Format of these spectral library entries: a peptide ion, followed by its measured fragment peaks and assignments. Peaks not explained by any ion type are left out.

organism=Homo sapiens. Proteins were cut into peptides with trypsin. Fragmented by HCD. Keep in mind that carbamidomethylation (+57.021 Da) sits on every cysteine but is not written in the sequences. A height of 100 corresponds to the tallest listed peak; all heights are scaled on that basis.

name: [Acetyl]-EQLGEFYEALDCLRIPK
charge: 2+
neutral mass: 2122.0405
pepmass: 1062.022
| Mass | RelativeIntensity | Annotation |
| :--- | :--- | :--- |
| 129.1006 | 10 | y1-H2O |
| 144.0645 | 10 | a1 |
| 244.1623 | 51 | y2 |
| 272.1241 | 11 | a2 |
| 282.1059 | 72 | b2-H2O |
| 300.1165 | 90 | b2 |
| 395.1910 | 21 | b3-H2O |
| 413.2014 | 26 | b3 |
| 452.2108 | 22 | b4-H2O |
| 470.2203 | 27 | b4 |
| 513.3469 | 16 | y4 |
| 581.2533 | 17 | b5-H2O |
| 599.2667 | 28 | b5 |
| 786.4525 | 52 | y6 |
| 901.4861 | 50 | y7 |
| 1014.5632 | 44 | y8 |
| 1085.5988 | 78 | y9 |
| 1196.6479 | 11 | y10-H2O |
| 1214.6509 | 90 | y10 |
| 1377.6941 | 100 | y11 |
| 1524.7725 | 91 | y12 |
| 1653.8317 | 20 | y13 |
| 1654.8488 | 29 | y13+i |
| 1710.8411 | 100 | y14 |
| 1748.7754 | 17 | b14-H2O |
| 1823.9044 | 62 | y15 |
P(correct): 99%

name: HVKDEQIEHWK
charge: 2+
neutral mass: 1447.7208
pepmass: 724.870
| Mass | RelativeIntensity | Annotation |
| :--- | :--- | :--- |
| 101.0713 | 8 | imm Q |
| 102.0553 | 1 | imm E |
| 110.0716 | 88 | imm H |
| 129.1023 | 31 | y1-H2O |
| 130.0863 | 4 | y1-NH3 |
| 147.1127 | 6 | y1 |
| 159.0919 | 14 | imm W |
| 209.1396 | 100 | a2 |
| 237.1344 | 68 | b2 |
| 249.0968 | 2 | int. EH-H2O |
| 267.1098 | 3 | int. EH |
| 296.1507 | 2 | b5-H2O²⁺ |
| 316.1655 | 5 | y2-NH3 |
| 324.1454 | 7 | int. HW |
| 333.1924 | 18 | y2 |
| 462.2457 | 2 | b4-H2O |
| 470.2489 | 13 | y3 |
| 599.2922 | 6 | y4 |
| 961.4691 | 2 | b8-H2O |
| 979.4824 | 5 | b8 |
| 1066.4847 | 6 | y8-H2O |
| 1067.4730 | 2 | y8-NH3 |
| 1084.4995 | 10 | y8 |
| 1212.5973 | 17 | y9 |
| 1311.6708 | 2 | y10 |
P(correct): 99%

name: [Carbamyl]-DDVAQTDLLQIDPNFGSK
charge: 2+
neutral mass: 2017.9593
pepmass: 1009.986
| Mass | RelativeIntensity | Annotation |
| :--- | :--- | :--- |
| 147.1128 | 3 | y1 |
| 159.0410 | 2 | b1 |
| 200.1029 | 10 | int. AQ |
| 212.1025 | 3 | int. PN |
| 230.1135 | 3 | int. QT |
| 242.1502 | 2 | int. LQ |
| 274.0672 | 18 | b2 |
| 291.1661 | 13 | y3 |
| 301.1504 | 4 | int. AQT |
| 327.1306 | 5 | int. DPN |
| 345.1413 | 22 | a3 |
| 373.1359 | 68 | b3 |
| 416.1774 | 16 | a4 |
| 438.2356 | 9 | y4 |
| 444.1720 | 38 | b4 |
| 552.2742 | 3 | y5 |
| 572.2306 | 14 | b5 |
| 616.3392 | 3 | y11²⁺ |
| 645.2802 | 2 | a6 |
| 649.3320 | 100 | y6 |
| 655.2636 | 5 | b6-H2O |
| 673.2779 | 23 | b6 |
| 764.3578 | 60 | y7 |
| 770.2949 | 14 | b7-H2O |
| 788.3080 | 20 | b7 |
| 877.4408 | 32 | y8 |
| 883.3785 | 4 | b8-H2O |
| 901.3871 | 16 | b8 |
| 922.4529 | 4 | y17-NH3²⁺ |
| 987.4971 | 8 | y9-H2O |
| 988.4747 | 20 | y9-NH3 |
| 1005.4989 | 38 | y9 |
| 1014.4755 | 10 | b9 |
| 1118.5768 | 27 | y10 |
| 1231.6682 | 11 | y11 |
| 1255.6213 | 4 | b11 |
| 1346.6895 | 23 | y12 |
| 1447.7429 | 22 | y13 |
| 1558.7827 | 4 | y14-NH3 |
| 1575.7885 | 11 | y14 |
| 1646.8326 | 9 | y15 |
| 1647.8330 | 10 | y15+i |
P(correct): 99%